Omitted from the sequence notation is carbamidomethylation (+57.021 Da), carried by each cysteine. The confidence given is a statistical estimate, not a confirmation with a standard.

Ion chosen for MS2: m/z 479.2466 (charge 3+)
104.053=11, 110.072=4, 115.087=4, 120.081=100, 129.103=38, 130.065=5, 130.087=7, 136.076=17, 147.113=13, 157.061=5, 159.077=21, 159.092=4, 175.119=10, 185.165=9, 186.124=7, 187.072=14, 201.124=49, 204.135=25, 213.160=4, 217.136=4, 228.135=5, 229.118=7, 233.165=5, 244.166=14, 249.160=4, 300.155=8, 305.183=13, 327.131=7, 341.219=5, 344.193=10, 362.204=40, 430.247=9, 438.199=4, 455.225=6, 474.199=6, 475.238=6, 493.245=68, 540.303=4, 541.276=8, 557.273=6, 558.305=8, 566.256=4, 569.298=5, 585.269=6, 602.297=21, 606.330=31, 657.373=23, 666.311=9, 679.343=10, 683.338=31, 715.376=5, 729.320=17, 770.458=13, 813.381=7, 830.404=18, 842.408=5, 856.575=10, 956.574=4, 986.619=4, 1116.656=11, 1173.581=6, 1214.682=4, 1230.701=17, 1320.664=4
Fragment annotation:
147.113,y1 +K
204.135,y2 +G
305.183,y3 +T
362.204,y4 +G
493.245,y5 +M
606.330,y6 +L
229.118,b2 +DI
569.298,b5 +KPD
683.338,b6 +N
830.404,b7 +F
129.103,y1-H2O
130.087,y1-NH3
186.124,y2-H2O
344.193,y4-H2O
475.238,y5-H2O
666.311,b6-NH3
813.381,b7-NH3
557.273,b10-H2O++
201.124,a2
159.077,internal-GT
327.131,internal-PDN
455.225,internal-KPDN
474.199,internal-PDNF
104.053,immonium M
120.081,immonium F
Leading candidate: DIKPDNFLMGTGK
Confidence: confident
Modifications: none
Calculated mass: 1434.7177 Da
Precursor error: +0.2 ppm
Intensity explained: 63%
Cleavages seen: 9 of 12
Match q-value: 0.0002
Neutral mass: 1434.718 Da
Stretches of unproven order: D1-I2, K3-D5

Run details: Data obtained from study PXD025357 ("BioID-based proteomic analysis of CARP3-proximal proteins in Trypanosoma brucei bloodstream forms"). The origin of the sample is Trypanosoma brucei. Experimental condition: material: cells; time: bloodstream form. Proteins were proteolysed with trypsin. Instrument | Q Exactive. Note that fragments of known charge are reported as if singly charged.